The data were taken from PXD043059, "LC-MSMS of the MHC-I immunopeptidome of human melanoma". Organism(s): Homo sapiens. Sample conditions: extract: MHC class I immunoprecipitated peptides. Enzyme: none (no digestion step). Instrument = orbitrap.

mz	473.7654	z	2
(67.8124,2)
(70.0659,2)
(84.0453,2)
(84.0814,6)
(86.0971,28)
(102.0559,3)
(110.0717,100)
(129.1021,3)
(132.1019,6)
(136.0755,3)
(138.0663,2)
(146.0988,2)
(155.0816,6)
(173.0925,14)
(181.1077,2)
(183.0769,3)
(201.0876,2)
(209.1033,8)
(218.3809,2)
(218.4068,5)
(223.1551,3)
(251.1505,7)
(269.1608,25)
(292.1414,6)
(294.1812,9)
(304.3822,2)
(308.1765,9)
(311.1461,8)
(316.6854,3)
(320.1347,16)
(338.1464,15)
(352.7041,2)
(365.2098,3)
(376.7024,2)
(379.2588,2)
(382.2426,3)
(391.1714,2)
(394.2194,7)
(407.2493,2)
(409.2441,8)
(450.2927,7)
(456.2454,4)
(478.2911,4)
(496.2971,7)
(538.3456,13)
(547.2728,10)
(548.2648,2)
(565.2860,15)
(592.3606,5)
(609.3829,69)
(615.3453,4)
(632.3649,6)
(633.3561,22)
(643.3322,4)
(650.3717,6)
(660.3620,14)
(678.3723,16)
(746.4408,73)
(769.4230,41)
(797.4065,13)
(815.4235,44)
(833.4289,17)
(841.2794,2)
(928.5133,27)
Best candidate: EAHARIHL (prob. 99%)
PTMs: none
Elemental formula: C41H67N15O11
Theoretical neutral mass: 945.5144 Da
Precursor error: +1.9 ppm
Matched intensity: 70%
From protein: DNA replication licensing factor MCM2 (MCM2, P49736)
Location: 775-782
Neutral mass: 945.516 Da
Explained peaks:
ion	m/z
immonium E-H2O	84.05
immonium L/I	86.10
a(1)	102.06
immonium H	110.07
y(1)	132.10
a(2)	173.09
int(AH-CO)	181.11
b(2)-H2O	183.08
b(2)	201.09
int(AH)	209.10
y(2)-H2O	251.15
y(2)	269.16
b(3)-H2O	320.13
b(3)	338.15
y(6)-NH3++	365.21
y(3)	382.24
b(4)-H2O	391.17
int(RIH)	407.25
y(7)++	409.24
int(HARI)	478.29
y(4)	538.35
b(5)-H2O	547.27
b(5)-NH3	548.26
b(5)	565.29
y(5)-NH3	592.36
y(5)	609.38
a(6)	650.37
b(6)-H2O	660.36
b(6)	678.37
y(6)	746.44
b(7)-H2O	797.41
b(7)	815.42